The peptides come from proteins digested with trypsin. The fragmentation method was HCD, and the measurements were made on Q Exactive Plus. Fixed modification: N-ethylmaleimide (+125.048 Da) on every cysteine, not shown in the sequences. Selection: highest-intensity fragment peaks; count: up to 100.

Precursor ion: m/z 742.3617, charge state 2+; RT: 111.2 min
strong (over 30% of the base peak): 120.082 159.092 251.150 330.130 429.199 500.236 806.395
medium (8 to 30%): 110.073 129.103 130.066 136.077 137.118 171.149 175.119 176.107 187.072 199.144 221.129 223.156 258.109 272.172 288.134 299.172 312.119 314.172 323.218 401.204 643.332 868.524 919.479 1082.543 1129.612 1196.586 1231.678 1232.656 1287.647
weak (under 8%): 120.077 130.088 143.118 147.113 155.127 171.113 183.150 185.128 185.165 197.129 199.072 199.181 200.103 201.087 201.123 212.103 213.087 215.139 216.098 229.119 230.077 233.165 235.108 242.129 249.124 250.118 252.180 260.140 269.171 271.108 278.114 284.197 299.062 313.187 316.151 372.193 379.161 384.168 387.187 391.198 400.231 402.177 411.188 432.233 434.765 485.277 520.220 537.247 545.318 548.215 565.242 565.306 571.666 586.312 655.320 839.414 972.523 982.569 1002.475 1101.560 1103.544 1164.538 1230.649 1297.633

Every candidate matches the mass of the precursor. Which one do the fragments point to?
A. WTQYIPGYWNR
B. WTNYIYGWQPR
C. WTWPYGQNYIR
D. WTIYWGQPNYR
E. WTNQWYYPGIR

Result: B, WTNYIYGWQPR. Tally of matched b and y ions: 4 for A, 13 for B, 5 for C, 4 for D and 6 for E.

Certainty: high, 99%
Peak annotations: 175.119 y1+; 272.172 y2+; 400.231 y3+; 586.312 y4+; 643.332 y5+; 806.395 y6+; 919.479 y7+; 1082.543 y8+; 1196.586 y9+; 1297.633 y10+; 288.134 b2+; 402.177 b3+; 565.242 b4+; 384.168 b3-H2O+; 548.215 b4-NH3+; 260.140 a2+; 537.247 a4+; 379.161 internal TNY; 391.198 internal NYI; 136.077 immonium Y; 159.092 immonium W